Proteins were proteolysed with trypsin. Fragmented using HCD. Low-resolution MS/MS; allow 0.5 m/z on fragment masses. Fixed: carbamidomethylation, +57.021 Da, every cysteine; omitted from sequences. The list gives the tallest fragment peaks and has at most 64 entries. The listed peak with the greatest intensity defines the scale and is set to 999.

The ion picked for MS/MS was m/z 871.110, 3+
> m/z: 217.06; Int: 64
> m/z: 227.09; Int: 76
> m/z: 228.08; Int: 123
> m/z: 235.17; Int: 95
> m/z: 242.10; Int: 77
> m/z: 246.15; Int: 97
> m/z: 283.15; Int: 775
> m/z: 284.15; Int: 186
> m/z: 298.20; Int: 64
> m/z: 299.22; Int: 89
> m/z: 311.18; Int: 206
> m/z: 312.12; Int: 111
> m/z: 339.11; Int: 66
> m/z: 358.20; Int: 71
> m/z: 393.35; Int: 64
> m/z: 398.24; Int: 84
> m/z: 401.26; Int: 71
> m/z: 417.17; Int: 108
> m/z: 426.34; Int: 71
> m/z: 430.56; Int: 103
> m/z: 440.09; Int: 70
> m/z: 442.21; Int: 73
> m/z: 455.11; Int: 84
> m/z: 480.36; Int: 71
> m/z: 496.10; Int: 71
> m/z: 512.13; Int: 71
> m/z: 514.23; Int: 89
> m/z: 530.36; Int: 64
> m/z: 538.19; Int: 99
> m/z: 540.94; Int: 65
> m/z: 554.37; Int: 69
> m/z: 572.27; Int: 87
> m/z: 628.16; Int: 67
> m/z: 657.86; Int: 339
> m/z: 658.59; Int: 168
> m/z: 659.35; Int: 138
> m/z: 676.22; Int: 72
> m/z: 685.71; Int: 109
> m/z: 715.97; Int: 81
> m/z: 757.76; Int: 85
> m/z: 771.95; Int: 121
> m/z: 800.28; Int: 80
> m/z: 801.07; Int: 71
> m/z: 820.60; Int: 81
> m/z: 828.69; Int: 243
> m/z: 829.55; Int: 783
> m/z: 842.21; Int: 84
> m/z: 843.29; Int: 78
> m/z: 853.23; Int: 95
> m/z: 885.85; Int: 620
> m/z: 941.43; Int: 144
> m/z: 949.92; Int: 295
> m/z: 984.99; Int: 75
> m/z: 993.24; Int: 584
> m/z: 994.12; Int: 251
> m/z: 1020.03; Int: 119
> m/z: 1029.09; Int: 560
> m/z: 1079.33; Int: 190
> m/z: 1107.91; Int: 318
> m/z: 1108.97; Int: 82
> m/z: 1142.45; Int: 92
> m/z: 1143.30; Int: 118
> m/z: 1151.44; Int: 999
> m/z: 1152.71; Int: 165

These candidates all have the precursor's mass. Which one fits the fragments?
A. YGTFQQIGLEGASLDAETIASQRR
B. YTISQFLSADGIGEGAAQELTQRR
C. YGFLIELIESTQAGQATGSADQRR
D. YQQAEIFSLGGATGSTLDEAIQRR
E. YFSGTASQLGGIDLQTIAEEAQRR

E, sequence YFSGTASQLGGIDLQTIAEEAQRR. Matched b and y ions stand at 1 for A, 4 for B, 1 for C, 2 for D and 17 for E.

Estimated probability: 99%
Ions assigned: 530.36 y(4), 430.56 y(7)++, 657.86 y(11)++, 771.95 y(13)++, 800.28 y(14)++, 885.85 y(16)++, 949.92 y(17)++, 993.24 y(18)++, 1079.33 y(20)++, 1107.91 y(21)++, 1151.44 y(22)++, 311.18 b(2), 398.24 b(3), 455.11 b(4), 842.21 b(8), 442.21 y(3)-NH3, 538.19 b(5)-H2O, 283.15 a(2)